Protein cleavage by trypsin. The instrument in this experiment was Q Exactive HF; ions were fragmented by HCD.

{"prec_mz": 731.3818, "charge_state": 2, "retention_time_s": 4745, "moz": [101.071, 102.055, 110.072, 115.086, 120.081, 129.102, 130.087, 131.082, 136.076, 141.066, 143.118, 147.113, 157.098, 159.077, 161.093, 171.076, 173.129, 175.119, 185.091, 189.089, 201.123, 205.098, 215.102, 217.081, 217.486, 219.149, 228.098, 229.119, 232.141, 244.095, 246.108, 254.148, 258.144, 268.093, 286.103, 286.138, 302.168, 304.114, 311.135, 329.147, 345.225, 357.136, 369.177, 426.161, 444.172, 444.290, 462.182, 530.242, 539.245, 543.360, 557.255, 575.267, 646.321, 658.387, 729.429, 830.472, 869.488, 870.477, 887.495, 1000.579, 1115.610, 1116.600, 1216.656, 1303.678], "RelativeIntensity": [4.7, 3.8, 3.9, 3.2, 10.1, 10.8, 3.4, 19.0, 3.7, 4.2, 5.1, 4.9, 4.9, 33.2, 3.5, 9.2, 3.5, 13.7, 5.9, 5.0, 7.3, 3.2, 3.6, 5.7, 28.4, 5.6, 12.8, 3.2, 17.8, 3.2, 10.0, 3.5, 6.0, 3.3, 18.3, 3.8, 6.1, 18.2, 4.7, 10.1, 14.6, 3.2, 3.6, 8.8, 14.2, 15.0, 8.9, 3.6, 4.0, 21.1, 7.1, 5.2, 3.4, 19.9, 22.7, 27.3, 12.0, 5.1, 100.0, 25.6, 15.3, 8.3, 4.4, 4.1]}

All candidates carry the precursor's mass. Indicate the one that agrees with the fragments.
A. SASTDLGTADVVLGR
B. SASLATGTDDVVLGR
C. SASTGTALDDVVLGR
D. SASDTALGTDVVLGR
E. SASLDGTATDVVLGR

Candidate A.

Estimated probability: 99%
Identified fragments: 175.12 (y1), 232.14 (y2), 345.23 (y3), 444.29 (y4), 543.36 (y5), 658.39 (y6), 729.43 (y7), 830.47 (y8), 887.50 (y9), 1000.58 (y10), 1115.61 (y11), 1216.66 (y12), 1303.68 (y13), 159.08 (b2), 246.11 (b3), 462.18 (b5), 575.27 (b6), 869.49 (y9-H2O), 870.48 (y9-NH3), 141.07 (b2-H2O), 228.10 (b3-H2O), 329.15 (b4-H2O), 444.17 (b5-H2O), 557.26 (b6-H2O), 131.08 (a2), 161.09 (internal-ST-CO), 171.08 (internal-ST-H2O), 189.09 (internal-ST), 201.12 (internal-DL-CO), 215.10 (internal-DV), 217.08 (internal-TD), 229.12 (internal-DL), 286.10 (internal-STD-H2O), 286.14 (internal-DLG), 304.11 (internal-STD)